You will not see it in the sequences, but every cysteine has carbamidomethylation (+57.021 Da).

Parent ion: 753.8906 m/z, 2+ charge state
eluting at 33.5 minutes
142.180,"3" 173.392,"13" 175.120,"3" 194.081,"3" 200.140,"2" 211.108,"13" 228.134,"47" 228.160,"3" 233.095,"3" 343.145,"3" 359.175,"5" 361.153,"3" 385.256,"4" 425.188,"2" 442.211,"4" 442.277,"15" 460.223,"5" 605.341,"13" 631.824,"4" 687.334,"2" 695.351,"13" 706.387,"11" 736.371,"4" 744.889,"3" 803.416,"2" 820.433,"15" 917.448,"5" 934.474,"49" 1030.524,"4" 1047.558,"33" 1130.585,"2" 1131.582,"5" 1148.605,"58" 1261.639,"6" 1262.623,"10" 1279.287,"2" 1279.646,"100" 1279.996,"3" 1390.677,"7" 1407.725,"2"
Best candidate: VQMTLNNTYGPLR - 99%
PTMs: none
Monoisotopic mass: 1505.7660 Da
Error: +0.4 ppm
Explained intensity: 91%
Bond coverage: 10 of 12
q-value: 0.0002
Species: Ferrimicrobium acidiphilum
Neutral mass: 1505.767 Da
Order taken from the database: V1-Q2, P11-L12
Marked peaks: 1279.65 [y11]; 1148.61 [y10]; 934.47 [y8]; 228.13 [b2]; 1047.56 [y9]; 442.28 [y4]; 820.43 [y7]; 605.34 [y5]; 211.11 [b2-NH3]; 695.35 [y12-H2O(2+)]; 706.39 [y6]; 1262.62 [y11-NH3]; 1390.68 [y12-NH3]; 1261.64 [y11-H2O]; 460.22 [b4]; 1131.58 [y10-NH3]; 359.18 [b3]; 917.45 [y8-NH3]; 442.21 [b4-H2O]; 1030.52 [y9-NH3]; 385.26 [y3]; 343.15 [internal QMT-H2O]; 361.15 [internal QMT]; 233.10 [internal MT]; 175.12 [y1]; 744.89 [prec-H2O(2+)]; 1130.59 [y10-H2O]; 200.14 [a2]

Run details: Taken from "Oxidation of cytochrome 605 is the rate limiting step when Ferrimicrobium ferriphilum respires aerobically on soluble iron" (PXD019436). Source species: Ferrimicrobium acidiphilum DSM 19497. Experimental condition: run type: fraction series; strain: DSM 19497; material: cells; fraction: basic reverse phase fraction 03. The digestion used trypsin. How were the spectra acquired? On Orbitrap Fusion, using HCD.